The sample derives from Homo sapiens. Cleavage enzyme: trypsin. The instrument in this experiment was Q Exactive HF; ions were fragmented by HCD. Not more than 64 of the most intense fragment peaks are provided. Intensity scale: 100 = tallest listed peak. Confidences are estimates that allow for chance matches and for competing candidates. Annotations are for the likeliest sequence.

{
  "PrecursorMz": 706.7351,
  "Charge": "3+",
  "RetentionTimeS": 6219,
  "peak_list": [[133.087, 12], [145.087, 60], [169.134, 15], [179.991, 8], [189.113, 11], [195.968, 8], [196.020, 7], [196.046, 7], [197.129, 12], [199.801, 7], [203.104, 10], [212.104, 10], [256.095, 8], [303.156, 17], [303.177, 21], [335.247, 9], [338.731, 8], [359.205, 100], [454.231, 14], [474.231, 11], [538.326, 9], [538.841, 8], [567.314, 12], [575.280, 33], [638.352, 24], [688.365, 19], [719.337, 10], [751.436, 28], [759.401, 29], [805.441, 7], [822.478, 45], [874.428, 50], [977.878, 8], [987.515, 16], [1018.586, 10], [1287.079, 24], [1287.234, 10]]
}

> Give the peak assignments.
[(169.134, "int(PV-CO)"), (197.129, "int(PV)"), (212.104, "b2"), (359.205, "y3"), (454.231, "b4"), (474.231, "y4"), (538.326, "int(PVLLD)"), (567.314, "b5"), (575.280, "y5"), (638.352, "b6"), (688.365, "y6"), (751.436, "b7"), (759.401, "y7"), (805.441, "b8-NH3"), (822.478, "b8"), (874.428, "y8"), (987.515, "y9"), (1018.586, "b10")]

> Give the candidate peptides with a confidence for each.
NPEILAIAPVLLDALTDPSR [very high, 99%]

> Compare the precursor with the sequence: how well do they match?
Calculated m/z: 706.7317; error: +4.8 ppm.

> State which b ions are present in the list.
b2, b4, b5, b6, b7, b8 and b10.

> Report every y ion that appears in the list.
y3, y4, y5, y6, y7, y8 and y9.

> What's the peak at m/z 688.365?
Assignment for m/z 688.365: y6, i.e. the last 6 residues (LTDPSR), charge 1+.